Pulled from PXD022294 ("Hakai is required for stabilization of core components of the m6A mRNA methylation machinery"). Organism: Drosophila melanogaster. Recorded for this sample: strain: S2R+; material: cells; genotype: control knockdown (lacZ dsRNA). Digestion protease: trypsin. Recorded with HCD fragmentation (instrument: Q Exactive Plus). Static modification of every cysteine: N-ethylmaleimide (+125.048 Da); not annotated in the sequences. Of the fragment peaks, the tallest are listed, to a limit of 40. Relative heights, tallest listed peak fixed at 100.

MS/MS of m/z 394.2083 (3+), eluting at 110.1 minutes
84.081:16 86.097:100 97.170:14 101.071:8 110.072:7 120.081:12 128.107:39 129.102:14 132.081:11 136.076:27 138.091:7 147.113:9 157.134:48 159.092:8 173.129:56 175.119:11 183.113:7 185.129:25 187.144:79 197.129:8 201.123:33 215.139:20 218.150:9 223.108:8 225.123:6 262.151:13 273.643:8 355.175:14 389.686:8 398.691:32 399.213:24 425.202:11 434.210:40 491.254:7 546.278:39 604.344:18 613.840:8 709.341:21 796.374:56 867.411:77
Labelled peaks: 175.12 = y1 +R | 262.15 = y2 +S | 399.21 = y3 +H | 546.28 = y4 +F | 273.64 = y4²⁺ | 709.34 = y5 +Y | 355.18 = y5²⁺ | 796.37 = y6 +S | 398.69 = y6²⁺ | 867.41 = y7 +A | 434.21 = y7²⁺ | 201.12 = b2 +VT | 389.69 = y6-H2O²⁺ | 425.20 = y7-H2O²⁺ | 183.11 = b2-H2O | 173.13 = a2 | 157.13 = int(IA-CO) | 185.13 = int(IA) | 187.14 = int(TI-CO) | 197.13 = int(TI-H2O) | 215.14 = int(TI) | 86.10 = immonium L/I | 110.07 = immonium H | 120.08 = immonium F | 136.08 = immonium Y
Shortlist:
1) VTIASYFHSR - almost certain, 99%
Formula: C54H81N15O15; Monoisotopic mass: 1179.6037 Da; Precursor mass error: -0.5 ppm; Cleavages seen: 8 of 9; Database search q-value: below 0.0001; Order not fixed by the main ion series: V1-T2